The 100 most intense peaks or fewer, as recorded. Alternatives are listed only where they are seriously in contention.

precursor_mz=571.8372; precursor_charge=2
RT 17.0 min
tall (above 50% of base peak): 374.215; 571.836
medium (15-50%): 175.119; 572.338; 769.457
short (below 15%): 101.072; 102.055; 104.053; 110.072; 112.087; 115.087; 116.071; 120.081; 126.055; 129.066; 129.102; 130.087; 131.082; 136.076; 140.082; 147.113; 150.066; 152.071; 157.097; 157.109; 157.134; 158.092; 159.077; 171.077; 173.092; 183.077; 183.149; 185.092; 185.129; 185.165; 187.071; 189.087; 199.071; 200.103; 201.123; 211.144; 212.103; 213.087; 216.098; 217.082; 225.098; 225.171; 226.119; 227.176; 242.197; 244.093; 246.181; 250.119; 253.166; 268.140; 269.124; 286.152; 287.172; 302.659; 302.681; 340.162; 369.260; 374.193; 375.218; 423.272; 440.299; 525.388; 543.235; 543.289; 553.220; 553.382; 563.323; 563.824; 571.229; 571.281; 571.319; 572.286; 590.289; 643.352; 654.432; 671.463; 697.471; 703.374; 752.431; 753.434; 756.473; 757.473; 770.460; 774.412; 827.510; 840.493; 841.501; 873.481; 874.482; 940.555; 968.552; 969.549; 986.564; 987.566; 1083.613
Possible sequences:
1. RIVAITDAQR (very high)
Elemental formula: C48H87N17O15
Mass error: +2.7 ppm
Explained intensity: 74%
Bond coverage: 9 of 9
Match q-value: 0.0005
Order not shown by the fragments: none
Explained peaks:
Imm-Q: 101.072
Imm-R-NH3: 112.087
y1-H2O: 157.109
AI-CO internal: 157.134
y1-NH3: 158.092
DA-CO internal: 159.077
y1: 175.119
AI internal: 185.129
DA internal: 187.071
TD-CO internal: 189.087
TD-H2O internal: 199.071
AQ internal: 200.103
TD internal: 217.082
a2: 242.197
b2-NH3: 253.166
y2-NH3: 286.152
b3: 369.260
y3: 374.215
y3 iso1: 375.218
b4-NH3: 423.272
b4: 440.299
a5: 525.388
b5: 553.382
parent-NH3^2: 563.323
parent-NH3^2 iso1: 563.824
parent^2: 571.836
parent^2 iso1: 572.338
y5: 590.289
b6: 654.432
y6: 703.374
b7-NH3: 752.431
b7-NH3 iso1: 753.434
b7: 769.457
b7 iso1: 770.460
y7: 774.412
b8: 840.493
b8 iso1: 841.501
y8: 873.481
y8 iso1: 874.482
a9: 940.555
b9: 968.552
b9 iso1: 969.549
y9: 986.564
y9 iso1: 987.566

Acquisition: Methodological study of metaproteomics on mouse faeces, assessing sample preparation (with or without low speed centrifugation to remove debris) and data analysis strategies such as metagenome-derived versus single-organism databases and one- versus two-step searches. Metaproteome results are compared with metagenome taxonomy and function. Sample conditions: organism: mouse gut metagenome; material: faeces. Protein digestion was performed with trypsin. Instrument: Q Exactive HF; fragmentation: HCD.